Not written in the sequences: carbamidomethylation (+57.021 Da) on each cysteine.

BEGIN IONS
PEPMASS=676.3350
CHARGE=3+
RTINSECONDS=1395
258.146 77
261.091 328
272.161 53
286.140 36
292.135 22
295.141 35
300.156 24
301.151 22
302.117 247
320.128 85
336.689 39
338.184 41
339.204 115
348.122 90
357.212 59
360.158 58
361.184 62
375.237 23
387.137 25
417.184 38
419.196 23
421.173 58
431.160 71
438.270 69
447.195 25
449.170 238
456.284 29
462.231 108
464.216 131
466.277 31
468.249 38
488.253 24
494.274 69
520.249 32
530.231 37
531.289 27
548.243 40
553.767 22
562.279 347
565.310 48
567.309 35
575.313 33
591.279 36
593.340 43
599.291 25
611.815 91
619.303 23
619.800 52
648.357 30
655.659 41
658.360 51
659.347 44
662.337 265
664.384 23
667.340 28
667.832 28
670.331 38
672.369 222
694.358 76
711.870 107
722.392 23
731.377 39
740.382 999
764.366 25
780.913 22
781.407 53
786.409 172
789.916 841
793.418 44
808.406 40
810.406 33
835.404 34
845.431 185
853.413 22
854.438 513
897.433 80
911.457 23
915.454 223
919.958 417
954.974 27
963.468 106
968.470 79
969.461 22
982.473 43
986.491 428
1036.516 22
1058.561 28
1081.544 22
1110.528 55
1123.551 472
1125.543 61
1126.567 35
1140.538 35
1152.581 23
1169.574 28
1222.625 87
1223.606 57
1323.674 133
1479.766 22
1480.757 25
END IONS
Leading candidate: TSMEVGVTVHAENPLTGER - firm
Mods: none | Elemental formula: C84H139N25O31S | Theoretical neutral mass: 2025.9790 Da | Matched intensity: 78% | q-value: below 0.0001 | Protein: Thioesterase domain protein (MXAN_2590, Q1D964)
Peak labels: internal GVT 258.146; internal ME 261.091; internal EVG 286.140; a3 292.135; b3-H2O 302.117; b3 320.128; y6^2 336.689; internal TVH 338.184; internal SME 348.122; internal VGVT 357.212; internal MEV 360.158; y3 361.184; internal MEVG 417.184; a4 421.173; b4-H2O 431.160; internal SMEV 447.195; b4 449.170; y4 462.231; b5-H2O 530.231; b5 548.243; y10-NH3^2 553.767; y10^2 562.279; y5 575.313; y11^2 611.815; y12^2 662.337; parent-H2O^3 670.331; y6 672.369; y13^2 711.870; y14-H2O^2 731.377; y14^2 740.382; y15-H2O^2 780.913; y15-NH3^2 781.407; y7 786.409; y15^2 789.916; y16-H2O^2 845.431; b17-H2O^2 853.413; y16^2 854.438; y8 915.454; y17^2 919.958; y18^2 963.468; y9-NH3 969.461; y9 986.491; y10 1123.551; y11 1222.625; y12 1323.674; y14 1479.766
Likely co-fragmented peptide: SLALASGADGYISK, 2+, precursor 676.86. Ions: b3 272.161; b5 456.284; y8 810.406; y9 897.433; y10 968.470

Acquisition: Sample organism: Myxococcus xanthus DK 1622. Sample conditions: strain: DK1622 background; material: cells. Digestion protease: trypsin. Acquired on Orbitrap Exploris 480 with HCD.